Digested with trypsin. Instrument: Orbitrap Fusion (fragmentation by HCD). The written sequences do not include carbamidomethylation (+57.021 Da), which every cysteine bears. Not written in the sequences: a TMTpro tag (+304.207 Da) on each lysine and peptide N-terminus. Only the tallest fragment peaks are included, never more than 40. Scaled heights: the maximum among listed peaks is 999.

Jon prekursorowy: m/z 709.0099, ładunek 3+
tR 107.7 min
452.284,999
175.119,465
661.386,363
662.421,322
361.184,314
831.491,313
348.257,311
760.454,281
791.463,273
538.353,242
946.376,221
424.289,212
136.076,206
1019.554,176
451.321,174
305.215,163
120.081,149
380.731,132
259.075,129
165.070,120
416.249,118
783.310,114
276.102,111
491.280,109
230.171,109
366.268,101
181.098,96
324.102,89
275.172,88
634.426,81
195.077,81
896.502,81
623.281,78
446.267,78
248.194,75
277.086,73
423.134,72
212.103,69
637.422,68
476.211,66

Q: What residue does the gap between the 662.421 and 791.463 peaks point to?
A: Delta = 129.042; match: glutamate (E) (residue mass 129.043).

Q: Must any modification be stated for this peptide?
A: Yes: oxidation on M5.

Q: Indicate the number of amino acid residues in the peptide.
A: Number of residues: 14.

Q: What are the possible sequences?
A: FPLEM(ox)QIYCFDADR (prob. 0.99)

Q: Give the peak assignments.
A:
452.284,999 [b(1)]
175.119,465 [y(1)]
661.386,363 [unassigned]
662.421,322 [b(3)]
361.184,314 [y(3)]
831.491,313 [unassigned]
348.257,311 [unassigned]
760.454,281 [unassigned]
791.463,273 [b(4)]
538.353,242 [unassigned]
946.376,221 [y(7)]
424.289,212 [a(1)]
136.076,206 [immonium Y]
1019.554,176 [unassigned]
451.321,174 [unassigned]
305.215,163 [cleaved tag]
120.081,149 [immonium F]
380.731,132 [unassigned]
259.075,129 [int(EM(ox)-H2O)]
165.070,120 [unassigned]
416.249,118 [unassigned]
783.310,114 [y(6)]
276.102,111 [int(M(ox)Q)]
491.280,109 [unassigned]
230.171,109 [unassigned]
366.268,101 [unassigned]
181.098,96 [y(3)(2+)]
324.102,89 [int(YC)]
275.172,88 [unassigned]
634.426,81 [a(3)]
195.077,81 [unassigned]
896.502,81 [unassigned]
623.281,78 [y(5)]
446.267,78 [unassigned]
248.194,75 [unassigned]
277.086,73 [int(EM(ox))]
423.134,72 [int(CFD)]
212.103,69 [unassigned]
637.422,68 [unassigned]
476.211,66 [y(4)]
Looks chimeric with: ADIGVAMGIVGSDVSK, charge 3, m/z 709.74; its peaks: y(1) 451.321, b(2) 491.280, y(2) 538.353, y(3) 637.422, b(4) 661.386, b(5) 760.454, b(6) 831.491, y(6) 896.502, b(8) 1019.554